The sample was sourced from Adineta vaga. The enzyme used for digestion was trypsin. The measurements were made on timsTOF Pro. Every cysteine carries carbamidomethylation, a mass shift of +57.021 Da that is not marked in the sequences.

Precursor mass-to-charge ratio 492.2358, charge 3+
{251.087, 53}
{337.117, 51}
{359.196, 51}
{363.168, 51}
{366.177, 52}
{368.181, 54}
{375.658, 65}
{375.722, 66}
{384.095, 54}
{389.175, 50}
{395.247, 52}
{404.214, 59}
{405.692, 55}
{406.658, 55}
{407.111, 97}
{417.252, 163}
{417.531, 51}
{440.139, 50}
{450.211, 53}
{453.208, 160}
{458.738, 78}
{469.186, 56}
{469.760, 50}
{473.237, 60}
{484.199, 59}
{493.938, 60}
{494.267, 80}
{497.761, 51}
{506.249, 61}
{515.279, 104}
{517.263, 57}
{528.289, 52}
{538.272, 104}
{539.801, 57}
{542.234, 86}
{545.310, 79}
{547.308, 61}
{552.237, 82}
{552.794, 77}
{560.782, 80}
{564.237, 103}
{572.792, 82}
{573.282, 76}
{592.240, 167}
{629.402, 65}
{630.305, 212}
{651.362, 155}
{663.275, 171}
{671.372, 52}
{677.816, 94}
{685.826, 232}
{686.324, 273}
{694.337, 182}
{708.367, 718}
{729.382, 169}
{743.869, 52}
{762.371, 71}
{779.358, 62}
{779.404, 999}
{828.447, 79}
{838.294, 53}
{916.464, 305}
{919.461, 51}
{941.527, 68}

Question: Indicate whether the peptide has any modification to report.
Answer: No modification to report.

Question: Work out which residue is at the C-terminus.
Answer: Arginine, i.e. R.

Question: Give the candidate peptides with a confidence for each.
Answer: SQDDLHAYQIER
Estimated confidence: 99%
Alternative assignments: nothing close

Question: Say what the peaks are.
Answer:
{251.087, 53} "unassigned"
{337.117, 51} "unassigned"
{359.196, 51} "unassigned"
{363.168, 51} "int(AYQ)"
{366.177, 52} "int(DLH)"
{368.181, 54} "unassigned"
{375.658, 65} "b7-NH3²⁺"
{375.722, 66} "unassigned"
{384.095, 54} "unassigned"
{389.175, 50} "unassigned"
{395.247, 52} "unassigned"
{404.214, 59} "unassigned"
{405.692, 55} "unassigned"
{406.658, 55} "unassigned"
{407.111, 97} "unassigned"
{417.252, 163} "y3"
{417.531, 51} "unassigned"
{440.139, 50} "unassigned"
{450.211, 53} "unassigned"
{453.208, 160} "unassigned"
{458.738, 78} "y7²⁺"
{469.186, 56} "unassigned"
{469.760, 50} "unassigned"
{473.237, 60} "unassigned"
{484.199, 59} "unassigned"
{493.938, 60} "unassigned"
{494.267, 80} "unassigned"
{497.761, 51} "unassigned"
{506.249, 61} "unassigned"
{515.279, 104} "y8²⁺"
{517.263, 57} "unassigned"
{528.289, 52} "unassigned"
{538.272, 104} "unassigned"
{539.801, 57} "unassigned"
{542.234, 86} "unassigned"
{545.310, 79} "y4"
{547.308, 61} "unassigned"
{552.237, 82} "unassigned"
{552.794, 77} "unassigned"
{560.782, 80} "unassigned"
{564.237, 103} "unassigned"
{572.792, 82} "y9²⁺"
{573.282, 76} "unassigned"
{592.240, 167} "unassigned"
{629.402, 65} "unassigned"
{630.305, 212} "y10²⁺"
{651.362, 155} "unassigned"
{663.275, 171} "unassigned"
{671.372, 52} "unassigned"
{677.816, 94} "unassigned"
{685.826, 232} "y11-NH3²⁺"
{686.324, 273} "y11-NH3²⁺ iso1"
{694.337, 182} "y11²⁺"
{708.367, 718} "y5"
{729.382, 169} "unassigned"
{743.869, 52} "unassigned"
{762.371, 71} "y6-NH3"
{779.358, 62} "unassigned"
{779.404, 999} "y6"
{828.447, 79} "unassigned"
{838.294, 53} "unassigned"
{916.464, 305} "y7"
{919.461, 51} "unassigned"
{941.527, 68} "unassigned"

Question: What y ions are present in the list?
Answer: y3, y4, y5, y6, y7, y8, y9, y10 and y11.